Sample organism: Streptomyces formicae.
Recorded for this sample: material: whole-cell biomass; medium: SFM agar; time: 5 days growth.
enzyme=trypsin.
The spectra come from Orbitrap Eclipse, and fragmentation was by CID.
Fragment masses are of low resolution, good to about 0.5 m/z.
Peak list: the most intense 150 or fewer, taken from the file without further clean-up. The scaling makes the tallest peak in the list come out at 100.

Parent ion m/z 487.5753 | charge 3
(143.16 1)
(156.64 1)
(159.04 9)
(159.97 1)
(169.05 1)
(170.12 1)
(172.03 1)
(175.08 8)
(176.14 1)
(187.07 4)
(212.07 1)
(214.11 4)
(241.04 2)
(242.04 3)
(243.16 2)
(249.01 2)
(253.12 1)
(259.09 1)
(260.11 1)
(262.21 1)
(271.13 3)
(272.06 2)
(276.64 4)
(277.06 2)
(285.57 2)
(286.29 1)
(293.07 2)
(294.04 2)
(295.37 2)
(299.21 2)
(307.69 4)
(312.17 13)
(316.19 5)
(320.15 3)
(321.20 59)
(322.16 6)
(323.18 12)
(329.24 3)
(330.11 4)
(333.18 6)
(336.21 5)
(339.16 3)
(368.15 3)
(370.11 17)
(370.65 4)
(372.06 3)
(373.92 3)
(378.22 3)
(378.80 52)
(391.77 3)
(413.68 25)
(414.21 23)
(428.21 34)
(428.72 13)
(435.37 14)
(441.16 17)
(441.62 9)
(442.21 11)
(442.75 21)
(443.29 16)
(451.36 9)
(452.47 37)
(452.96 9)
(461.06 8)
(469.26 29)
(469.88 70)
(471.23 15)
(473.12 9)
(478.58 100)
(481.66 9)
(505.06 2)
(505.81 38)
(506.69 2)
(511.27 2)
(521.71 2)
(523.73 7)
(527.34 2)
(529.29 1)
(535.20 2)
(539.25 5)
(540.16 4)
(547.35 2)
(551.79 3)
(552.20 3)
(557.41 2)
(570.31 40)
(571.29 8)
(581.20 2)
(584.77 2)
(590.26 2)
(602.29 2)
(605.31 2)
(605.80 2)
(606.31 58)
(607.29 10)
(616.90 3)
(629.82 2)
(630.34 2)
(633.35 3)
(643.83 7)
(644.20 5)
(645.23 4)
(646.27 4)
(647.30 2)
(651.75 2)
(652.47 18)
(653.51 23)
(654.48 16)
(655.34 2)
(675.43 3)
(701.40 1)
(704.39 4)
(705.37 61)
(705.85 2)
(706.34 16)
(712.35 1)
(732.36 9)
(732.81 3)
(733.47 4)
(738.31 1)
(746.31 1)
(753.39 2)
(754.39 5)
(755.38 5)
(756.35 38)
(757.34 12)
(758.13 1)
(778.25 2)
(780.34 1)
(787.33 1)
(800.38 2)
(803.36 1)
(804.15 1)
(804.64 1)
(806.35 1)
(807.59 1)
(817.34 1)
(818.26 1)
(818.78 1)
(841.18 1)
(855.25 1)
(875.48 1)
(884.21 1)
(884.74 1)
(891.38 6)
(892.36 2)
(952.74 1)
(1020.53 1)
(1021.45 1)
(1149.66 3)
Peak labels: 175.08 -> y1 | 312.17 -> y2 | 441.16 -> y3 | 570.31 -> y4 | 756.35 -> y5 | 378.80 -> y5++ | 428.21 -> y6++ | 606.31 -> b3 | 705.37 -> b4 | 891.38 -> b5 | 1149.66 -> b7 | 643.83 -> b8++ | 481.66 -> precursor-H2O+++ | 159.04 -> immonium W | 571.29 -> y4 iso1 | 607.29 -> b3 iso1 | 757.34 -> y5 iso1 | 892.36 -> b5 iso1
Peptide: (tmtpro)-ADDVWEEHR (confidence 99%)
Modified residues: a TMTpro tag on the N-terminus
Mass error: +1.7 ppm
Bond coverage: 6 of 8
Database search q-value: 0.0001
Precursor neutral mass: 1459.704 Da
Order taken from the database: A1-D3